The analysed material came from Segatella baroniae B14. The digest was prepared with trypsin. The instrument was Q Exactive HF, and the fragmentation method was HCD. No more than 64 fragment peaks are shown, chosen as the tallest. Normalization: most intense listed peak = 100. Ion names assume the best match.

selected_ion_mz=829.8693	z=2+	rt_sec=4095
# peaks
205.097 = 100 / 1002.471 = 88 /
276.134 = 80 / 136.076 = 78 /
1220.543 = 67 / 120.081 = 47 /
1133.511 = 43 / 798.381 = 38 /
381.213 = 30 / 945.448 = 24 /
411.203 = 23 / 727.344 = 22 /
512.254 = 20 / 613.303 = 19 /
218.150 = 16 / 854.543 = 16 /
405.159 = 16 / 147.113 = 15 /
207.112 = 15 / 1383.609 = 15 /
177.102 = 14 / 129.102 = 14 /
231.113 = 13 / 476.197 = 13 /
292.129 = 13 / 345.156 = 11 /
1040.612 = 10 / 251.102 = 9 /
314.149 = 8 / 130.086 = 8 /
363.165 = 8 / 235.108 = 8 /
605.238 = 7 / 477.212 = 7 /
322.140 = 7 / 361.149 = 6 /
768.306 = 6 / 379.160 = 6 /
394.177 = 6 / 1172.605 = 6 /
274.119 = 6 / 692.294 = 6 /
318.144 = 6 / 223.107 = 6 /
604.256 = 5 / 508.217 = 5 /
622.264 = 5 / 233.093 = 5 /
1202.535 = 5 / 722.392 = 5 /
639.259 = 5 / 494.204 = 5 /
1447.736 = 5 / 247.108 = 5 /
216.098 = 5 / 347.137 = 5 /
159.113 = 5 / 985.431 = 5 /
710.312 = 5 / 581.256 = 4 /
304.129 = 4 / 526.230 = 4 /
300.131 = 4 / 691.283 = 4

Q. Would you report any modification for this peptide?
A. No.

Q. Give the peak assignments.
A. y1 +K = 147.113, y2 +A = 218.150, y3 +Y = 381.213, y4 +M = 512.254, y5 +T = 613.303, y6 +N = 727.344, y7 +A = 798.381, y8 +F = 945.448, y9 +G = 1002.471, y10 +M = 1133.511, y11 +S = 1220.543, y12 +Y = 1383.609, b2 +FG = 205.097, b3 +A = 276.134, b5 +YS = 526.230, y1-H2O = 129.102, y1-NH3 = 130.086, y6-NH3 = 710.312, y11-H2O = 1202.535, b5-H2O = 508.217, b6-H2O = 639.259, a2 = 177.102, int(AY-CO) = 207.112, int(NT) = 216.098, int(YS-CO) = 223.107, int(TM) = 233.093, int(AY) = 235.108, int(YS) = 251.102, int(GAY) = 292.129, int(AYS-H2O) = 304.129, int(AYS) = 322.140, int(NTM) = 347.137, int(GAYS) = 379.160, imm(F) = 120.081, imm(Y) = 136.076

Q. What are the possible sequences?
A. FGAYSMGFANTMYAK - 0.99

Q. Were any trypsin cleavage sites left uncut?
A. No.

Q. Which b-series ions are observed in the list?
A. b2, b3 and b5.